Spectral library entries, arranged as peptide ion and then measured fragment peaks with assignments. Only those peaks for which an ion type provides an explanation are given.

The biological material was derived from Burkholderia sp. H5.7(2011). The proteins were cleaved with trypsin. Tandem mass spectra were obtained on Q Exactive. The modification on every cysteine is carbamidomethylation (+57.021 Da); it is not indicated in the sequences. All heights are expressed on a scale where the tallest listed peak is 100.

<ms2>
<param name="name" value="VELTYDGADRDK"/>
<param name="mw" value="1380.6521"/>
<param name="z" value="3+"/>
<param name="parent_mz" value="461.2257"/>
<m_z>129.10 201.12 136.08 776.35 661.33 939.42 237.12 215.14 229.12 520.74 1040.46 470.21 147.11 187.14 102.06 577.28 418.24 130.09 331.17 197.13 265.12 758.34 243.13 632.80 604.30 380.15 388.68 101.07 921.40 129.07</m_z>
<int>100 77 74 74 73 53 47 45 42 31 30 27 26 26 23 18 16 16 14 14 10 10 10 10 9 8 8 7 6 6</int>
<label>"y1-18" "a2" "imm(Y)" "y7" "y6" "y8" "TY-28 internal" "LT internal" "b2" "y9^2" "y9" "y8^2" "y1" "LT-28 internal" "imm(E)" "y10^2" "y3" "y1-17" "y6^2" "LT-18 internal" "TY internal" "y7-18" "EL internal" "y11-18^2" "y5" "TYD internal" "y7^2" "GA-28 internal" "y8-18" "GA internal"</label>
</ms2>
Confidence: very high, 99%

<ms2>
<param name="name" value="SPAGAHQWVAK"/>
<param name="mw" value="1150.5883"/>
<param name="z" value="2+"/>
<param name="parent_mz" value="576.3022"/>
<m_z>157.10 218.15 129.10 185.09 147.11 532.79 967.51 896.47 768.42 84.08 130.09 238.12 484.26 934.45 835.38 448.74 1005.50 649.30 256.13 631.36 503.30 110.07 317.22 200.14 839.46 226.12 567.29 84.04 101.07</m_z>
<int>100 89 88 83 73 72 69 67 51 49 47 35 35 34 27 25 21 15 15 14 14 11 11 10 10 10 9 9 8</int>
<label>"a2" "y2" "y1-18" "b2" "y1" "y10^2" "y9" "y8" "y6" "imm(K-17)" "y1-17" "b3-18" "y9^2" "b9" "b8" "y8^2" "b10" "b7" "b3" "y5" "y4" "imm(H)" "y3" "y2-18" "y7" "PAG internal" "prec-18^2" "imm(Q-17)" "imm(Q)"</label>
</ms2>
Confidence: very high, 99%

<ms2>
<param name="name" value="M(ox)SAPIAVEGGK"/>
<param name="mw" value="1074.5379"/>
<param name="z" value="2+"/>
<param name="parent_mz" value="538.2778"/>
<m_z>235.08 770.44 306.11 86.10 129.10 560.30 242.11 390.20 261.16 84.08 171.08 207.08 282.18 385.72 489.27 147.11 217.06 288.10 673.39 372.19 130.09 510.29 381.25 204.13</m_z>
<int>100 49 38 37 33 32 25 23 19 18 17 17 16 16 16 16 15 12 9 8 8 8 5 5</int>
<label>"b2" "y8" "b3" "imm(L/I)" "y1-18" "y6" "b3-64" "y4" "y3" "imm(K-17)" "b2-64" "a2" "API internal" "y8^2" "y5" "y1" "b2-18" "b3-18" "y7" "y4-18" "y1-17" "PIAVE internal" "PIAV internal" "y2"</label>
</ms2>
Confidence: very high, 99%

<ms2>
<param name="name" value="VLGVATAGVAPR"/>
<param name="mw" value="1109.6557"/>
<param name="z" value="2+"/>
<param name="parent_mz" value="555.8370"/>
<m_z>898.51 86.10 742.42 185.17 270.18 671.38 213.16 499.30 570.34 129.10 341.26 143.12 175.12 343.21 272.17 841.49 255.15 228.13 171.11 1011.60 341.22 442.28 362.71 880.50 157.10 326.18 724.41 369.25</m_z>
<int>100 97 96 76 53 47 38 31 25 24 15 12 11 10 9 9 8 6 6 6 5 5 5 5 5 5 4 4</int>
<label>"y10" "imm(L/I)" "y8" "a2" "b3" "y7" "b2" "y5" "y6" "GV-28 internal" "a4" "LG-28 internal" "y1" "y3" "y2" "y9" "y2-17" "GVA internal" "LG internal" "y11" "LGVA internal" "y4" "y8-18^2" "y10-18" "GV internal" "y3-17" "y8-18" "b4"</label>
</ms2>
Confidence: very high, 99%